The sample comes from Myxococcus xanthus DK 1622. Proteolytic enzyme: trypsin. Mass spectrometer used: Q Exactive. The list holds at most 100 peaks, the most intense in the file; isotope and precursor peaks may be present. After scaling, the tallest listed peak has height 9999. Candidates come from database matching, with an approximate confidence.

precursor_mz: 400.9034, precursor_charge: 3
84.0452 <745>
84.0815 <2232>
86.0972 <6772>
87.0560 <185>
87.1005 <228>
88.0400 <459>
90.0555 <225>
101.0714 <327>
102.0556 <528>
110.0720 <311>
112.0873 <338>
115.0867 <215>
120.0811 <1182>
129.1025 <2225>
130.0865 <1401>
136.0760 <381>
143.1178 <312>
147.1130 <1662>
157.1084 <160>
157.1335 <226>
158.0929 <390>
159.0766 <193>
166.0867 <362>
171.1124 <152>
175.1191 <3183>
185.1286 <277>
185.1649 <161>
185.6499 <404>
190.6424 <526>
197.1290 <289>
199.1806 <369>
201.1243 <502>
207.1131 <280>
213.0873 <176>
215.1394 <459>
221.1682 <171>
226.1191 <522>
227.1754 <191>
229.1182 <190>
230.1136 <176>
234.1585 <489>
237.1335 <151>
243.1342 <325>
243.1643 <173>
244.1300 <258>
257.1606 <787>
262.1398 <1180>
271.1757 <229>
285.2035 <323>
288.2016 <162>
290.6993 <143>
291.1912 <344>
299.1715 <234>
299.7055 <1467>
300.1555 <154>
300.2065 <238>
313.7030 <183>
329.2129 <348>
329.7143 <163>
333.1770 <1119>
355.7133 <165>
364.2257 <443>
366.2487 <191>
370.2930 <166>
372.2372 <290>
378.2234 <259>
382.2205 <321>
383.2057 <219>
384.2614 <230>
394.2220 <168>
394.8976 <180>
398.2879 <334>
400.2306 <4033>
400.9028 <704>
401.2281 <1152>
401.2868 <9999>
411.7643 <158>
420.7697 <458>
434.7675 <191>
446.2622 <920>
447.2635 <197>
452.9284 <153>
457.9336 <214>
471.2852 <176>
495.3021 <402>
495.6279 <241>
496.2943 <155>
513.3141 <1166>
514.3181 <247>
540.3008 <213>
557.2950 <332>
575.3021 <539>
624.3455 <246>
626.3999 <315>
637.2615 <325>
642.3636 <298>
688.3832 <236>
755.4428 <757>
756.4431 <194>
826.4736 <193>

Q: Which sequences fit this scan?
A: RKLDLELADK
Confidence: very strong

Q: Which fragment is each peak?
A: 84.0452: immonium E-H2O; 84.0815: immonium K-NH3; 86.0972: immonium L/I; 87.1005: immonium L/I isotope; 88.0400: immonium D; 102.0556: immonium E; 112.0873: immonium R-NH3; 129.1025: y1-H2O+; 130.0865: y1-NH3+; 147.1130: y1+; 157.1335: int LA-CO; 185.1286: int LA; 190.6424: b3-H2O++; 201.1243: int LD-CO; 215.1394: int LE-CO; 229.1182: int LD; 243.1342: int LE; 244.1300: y2-H2O+; 257.1606: b4++; 262.1398: y2+; 285.2035: b2+; 300.1555: int LAD; 313.7030: b5++; 333.1770: y3+; 370.2930: a3+; 378.2234: b6++; 394.8976: precursor-H2O+++; 398.2879: b3+; 400.9028: precursor+++; 434.7675: b7++; 446.2622: y4+; 447.2635: y4+ isotope; 495.3021: b4-H2O+; 513.3141: b4+; 514.3181: b4+ isotope; 557.2950: y5-H2O+; 575.3021: y5+; 626.3999: b5+; 688.3832: y6+; 755.4428: b6+; 756.4431: b6+ isotope

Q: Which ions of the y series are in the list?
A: y1, y2, y3, y4, y5 and y6.